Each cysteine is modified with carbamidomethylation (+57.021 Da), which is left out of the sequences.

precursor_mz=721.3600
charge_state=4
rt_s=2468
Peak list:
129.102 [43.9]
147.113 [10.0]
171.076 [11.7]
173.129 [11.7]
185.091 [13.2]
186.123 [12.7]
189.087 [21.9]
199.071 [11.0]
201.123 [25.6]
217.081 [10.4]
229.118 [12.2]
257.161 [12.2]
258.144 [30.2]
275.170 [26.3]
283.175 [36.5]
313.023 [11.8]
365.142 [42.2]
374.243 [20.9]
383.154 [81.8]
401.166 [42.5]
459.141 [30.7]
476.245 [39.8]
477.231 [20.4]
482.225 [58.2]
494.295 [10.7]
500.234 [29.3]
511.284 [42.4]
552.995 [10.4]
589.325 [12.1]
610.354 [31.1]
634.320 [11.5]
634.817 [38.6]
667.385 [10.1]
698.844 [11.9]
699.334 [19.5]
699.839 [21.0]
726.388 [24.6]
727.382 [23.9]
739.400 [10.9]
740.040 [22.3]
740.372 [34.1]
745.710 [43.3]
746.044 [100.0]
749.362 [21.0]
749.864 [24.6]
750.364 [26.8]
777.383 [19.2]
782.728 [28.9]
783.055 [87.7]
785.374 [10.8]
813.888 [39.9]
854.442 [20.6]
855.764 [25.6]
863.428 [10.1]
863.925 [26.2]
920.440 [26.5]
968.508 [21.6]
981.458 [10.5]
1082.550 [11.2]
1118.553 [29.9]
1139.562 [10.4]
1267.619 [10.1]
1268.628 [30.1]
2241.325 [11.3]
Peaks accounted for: 147.11 (y1 +K) | 275.17 (y2 +Q) | 476.25 (y4 +SN) | 589.33 (y5 +I) | 726.39 (y6 +H) | 854.44 (y7 +Q) | 1082.55 (y9 +DL) | 1268.63 (y11 +GQ(deam)) | 634.82 (y11^2) | 699.33 (y12^2 +E) | 749.86 (y13^2 +T) | 500.23 (y13^3) | 785.37 (y14^2 +A) | 813.89 (y15^2 +G) | 863.43 (y16^2 +V) | 1118.55 (y21^2) | 746.04 (y21^3) | 855.76 (y24^3 +TVE) | 217.08 (b2 +ES) | 129.10 (y1-H2O) | 257.16 (y2-H2O) | 258.14 (y2-NH3) | 199.07 (b2-H2O) | 401.17 (b4-H2O) | 1139.56 (b11-H2O) | 189.09 (a2) | 283.18 (internal PGK) | 511.28 (internal PGKLD) | 610.35 (internal PGKLDV) | 699.84 (y12^2+i) | 750.36 (y13^2+i)
Interpretation: ESTTVEPGKLDVGATEGQ(deam)DLQHISNQK
P(correct): 0.75
Also possible: ESTTVEPGKLDVGATEGQDLQ(deam)HISNQK - 0.05
The doubt is over which residue is modified.
From protein: Aspartate-rich protein 1 (DRICH1, Q6PGQ1)
Observed mass: 2881.411 Da

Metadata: The sample is from Homo sapiens. The fragments were produced by HCD.